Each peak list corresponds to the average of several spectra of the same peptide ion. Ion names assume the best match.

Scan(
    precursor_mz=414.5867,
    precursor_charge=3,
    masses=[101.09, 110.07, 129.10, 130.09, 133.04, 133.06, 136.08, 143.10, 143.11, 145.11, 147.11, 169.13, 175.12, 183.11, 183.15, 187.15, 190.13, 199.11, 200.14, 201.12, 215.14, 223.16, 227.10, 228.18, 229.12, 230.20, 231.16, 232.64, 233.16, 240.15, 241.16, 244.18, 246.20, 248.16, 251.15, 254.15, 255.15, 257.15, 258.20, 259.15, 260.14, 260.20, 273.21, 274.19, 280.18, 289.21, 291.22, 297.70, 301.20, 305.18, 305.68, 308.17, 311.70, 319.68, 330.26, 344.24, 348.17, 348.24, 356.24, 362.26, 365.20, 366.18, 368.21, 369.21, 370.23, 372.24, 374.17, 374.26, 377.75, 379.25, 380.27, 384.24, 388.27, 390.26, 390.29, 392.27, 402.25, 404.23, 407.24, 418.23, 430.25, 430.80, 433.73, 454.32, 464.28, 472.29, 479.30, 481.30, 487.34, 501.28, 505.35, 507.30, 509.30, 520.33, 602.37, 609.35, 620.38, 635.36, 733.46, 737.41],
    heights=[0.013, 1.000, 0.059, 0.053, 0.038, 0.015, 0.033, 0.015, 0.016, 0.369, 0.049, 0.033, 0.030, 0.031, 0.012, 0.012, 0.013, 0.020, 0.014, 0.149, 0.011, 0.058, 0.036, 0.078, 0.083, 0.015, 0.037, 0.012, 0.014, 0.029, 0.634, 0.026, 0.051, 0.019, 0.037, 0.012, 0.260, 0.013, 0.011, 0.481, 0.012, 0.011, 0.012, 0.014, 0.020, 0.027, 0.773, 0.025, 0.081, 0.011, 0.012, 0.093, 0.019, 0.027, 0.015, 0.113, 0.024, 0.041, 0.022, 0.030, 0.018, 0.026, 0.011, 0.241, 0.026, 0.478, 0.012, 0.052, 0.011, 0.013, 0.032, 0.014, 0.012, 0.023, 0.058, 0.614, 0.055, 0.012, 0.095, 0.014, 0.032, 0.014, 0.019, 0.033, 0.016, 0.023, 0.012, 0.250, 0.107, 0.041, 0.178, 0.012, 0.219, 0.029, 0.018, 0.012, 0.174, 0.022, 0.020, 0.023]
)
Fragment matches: {"y1 +K[iTRAQ4plex]": 291.22, "y2 +T": 392.27, "y3 +I": 505.35, "y4 +D": 620.38, "y5 +I": 733.46, "b1 +[iTRAQ4plex]-N": 259.15, "b2 +L": 372.24, "b3 +H": 509.30, "b3^2": 255.15, "b4^2 +I": 311.70, "b5 +D": 737.41, "b5^2": 369.21, "y1-H2O": 273.21, "y1-NH3": 274.19, "y2-H2O": 374.26, "y3-H2O": 487.34, "y4-H2O": 602.37, "a1": 231.16, "a2": 344.24, "a3": 481.30, "internal IT-CO": 187.15, "internal ID-CO": 201.12, "internal IT": 215.14, "internal LH-CO": 223.16, "internal ID": 229.12, "internal LH": 251.15, "internal HID": 366.18, "imm. H": 110.07, "whole tag": 145.11}
Putative peptide: [iTRAQ4plex]-NLHIDITK[iTRAQ4plex]
Confidence: 0.99
PTMs: an iTRAQ 4-plex tag on the N-terminus and an iTRAQ 4-plex tag on K8
Calculated mass: 1240.7383 Da
Explained intensity: 70%
Stretches of unproven order: none

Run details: Organism: Plasmodium falciparum. The data were collected using HCD fragmentation.